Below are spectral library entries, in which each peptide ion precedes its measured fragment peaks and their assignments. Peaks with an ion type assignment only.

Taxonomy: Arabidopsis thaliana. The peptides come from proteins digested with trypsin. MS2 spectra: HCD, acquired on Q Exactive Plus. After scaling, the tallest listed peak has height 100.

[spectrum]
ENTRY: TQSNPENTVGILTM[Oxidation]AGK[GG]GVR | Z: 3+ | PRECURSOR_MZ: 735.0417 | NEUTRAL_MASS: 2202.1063
idx	M/Z	Abundance	annotation
1	101.071	12	imm. Q
2	143.118	9	internal GI-CO
3	171.112	16	internal GI
4	175.119	31	y1
5	187.144	28	internal LT-CO
6	199.108	13	internal PE-CO
7	202.118	8	a2
8	212.103	9	b2-H2O
9	215.139	15	internal LT
10	216.098	10	internal QS
11	227.102	9	internal PE
12	230.113	100	b2
13	317.145	14	b3
14	331.208	18	y3
15	341.146	10	internal NPE
16	413.177	14	b4-H2O
17	424.722	8	y7 2+
18	431.188	10	b4
19	442.193	9	internal PENT
20	475.249	16	y8 2+
21	531.791	12	y9 2+
22	541.258	8	internal PENTV
23	630.370	27	y5
24	701.405	29	y6
25	784.444	8	y7-CH4SO
26	848.438	24	y7
27	854.974	9	y16-CH4SO 2+
28	877.955	10	y16-H2O 2+
29	878.459	12	y16-NH3 2+
30	885.489	15	y8-CH4SO
31	886.972	61	y16 2+
32	949.488	48	y8
33	987.502	12	y18 2+
34	1011.441	8	b10-NH3
35	1028.467	12	b10
36	1062.573	45	y9
37	1168.680	12	y11-CH4SO
38	1232.682	41	y11
39	1331.738	11	y12
Estimated confidence: confident